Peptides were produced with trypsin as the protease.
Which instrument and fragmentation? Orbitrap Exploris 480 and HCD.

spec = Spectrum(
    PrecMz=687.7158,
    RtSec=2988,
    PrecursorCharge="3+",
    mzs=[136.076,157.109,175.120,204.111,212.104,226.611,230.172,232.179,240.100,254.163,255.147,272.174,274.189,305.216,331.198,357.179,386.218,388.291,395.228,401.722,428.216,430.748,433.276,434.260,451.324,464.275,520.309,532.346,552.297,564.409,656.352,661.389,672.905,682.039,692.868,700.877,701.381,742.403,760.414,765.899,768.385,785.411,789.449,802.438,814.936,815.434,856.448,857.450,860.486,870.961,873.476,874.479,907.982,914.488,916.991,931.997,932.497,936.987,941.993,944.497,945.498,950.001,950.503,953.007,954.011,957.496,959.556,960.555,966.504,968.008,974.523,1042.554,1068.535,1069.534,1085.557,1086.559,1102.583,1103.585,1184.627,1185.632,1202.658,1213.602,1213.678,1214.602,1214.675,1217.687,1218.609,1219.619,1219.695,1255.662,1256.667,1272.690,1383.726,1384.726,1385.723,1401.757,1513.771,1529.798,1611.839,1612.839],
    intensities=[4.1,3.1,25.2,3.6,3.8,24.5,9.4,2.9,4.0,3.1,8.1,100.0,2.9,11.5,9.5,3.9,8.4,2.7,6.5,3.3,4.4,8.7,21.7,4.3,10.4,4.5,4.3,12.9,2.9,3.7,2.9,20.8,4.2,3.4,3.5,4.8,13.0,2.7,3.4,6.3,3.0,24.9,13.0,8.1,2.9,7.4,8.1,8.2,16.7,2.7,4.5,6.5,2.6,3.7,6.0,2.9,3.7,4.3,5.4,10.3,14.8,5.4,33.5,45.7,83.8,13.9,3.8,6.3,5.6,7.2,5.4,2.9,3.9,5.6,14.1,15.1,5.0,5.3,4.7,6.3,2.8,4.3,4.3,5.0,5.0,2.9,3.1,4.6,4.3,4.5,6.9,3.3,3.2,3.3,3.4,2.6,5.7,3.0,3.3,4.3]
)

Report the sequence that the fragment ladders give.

The neutral mass of the precursor (m/z 687.7158, 3+) is 2060.126 Da.

y series, read from the C-terminus, beginning at water plus a proton (19.018):
y1 175.120: +156.102 = R
y2 272.174: +97.054 = P
y 386.218: +114.044 = a gap consistent with N, or G + G
y 802.438: +416.220 = residues left unassigned
y 873.476: +71.038 = A
y 974.523: +101.047 = T
y 1102.583: +128.060 = Q
y 1272.690: +170.107 = possibly A + V, or G + L/I (order not shown)
y 1529.798: +257.108 = possibly A + W, or E + Q (order not shown)
Delta mass, final y ion to intact peptide (MH+): 531.33 = possibly A + R, or L/I + N, or Q + V, after taking off the terminal +304.21 (order not shown)

b ions: N-terminus first, starting mass one proton (1.007):
b1 433.276: +432.269 = Q with the terminal +304.21
b2 532.346: +99.070 = V
b3 661.389: +129.043 = E
b4 789.449: +128.060 = Q
b5 860.486: +71.037 = A
b6 959.556: +99.070 = V

Putting the steps together: (+304.21)-QVEQAVQTA[416.220][114.044]PR. This is not a full sequence.

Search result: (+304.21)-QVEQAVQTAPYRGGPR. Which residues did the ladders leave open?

416.220: PYR, 416.217 by calculation
114.044: GG, 114.043 by calculation
The peptide's calculated mass is 2060.109 Da.

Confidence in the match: 99%
Identified fragments: 136.076 = immonium Y, 157.109 = y1-H2O, 175.120 = y1, 212.104 = GGP internal, 254.163 = y2-H2O, 255.147 = y2-NH3, 272.174 = y2, 305.216 = tag ion, 357.179 = VEQ internal, 386.218 = y4, 401.722 = y7^2, 428.216 = VEQA internal, 433.276 = b1, 532.346 = b2, 661.389 = b3, 682.039 = prec-NH3^3, 700.877 = y13^2, 785.411 = y7-NH3, 789.449 = b4, 802.438 = y7, 814.936 = y15^2, 856.448 = y8-NH3, 857.450 = y8-NH3 iso1, 860.486 = b5, 873.476 = y8, 957.496 = y9-NH3, 959.556 = b6, 974.523 = y9, 1085.557 = y10-NH3, 1086.559 = y10-NH3 iso1, 1102.583 = y10, 1103.585 = y10 iso1, 1184.627 = y11-NH3, 1185.632 = y11-NH3 iso1, 1255.662 = y12-NH3, 1256.667 = y12-NH3 iso1, 1272.690 = y12, 1383.726 = y13-NH3, 1384.726 = y13-NH3 iso1, 1385.723 = y13-NH3 iso2, 1529.798 = y14, 1611.839 = y15-NH3, 1612.839 = y15-NH3 iso1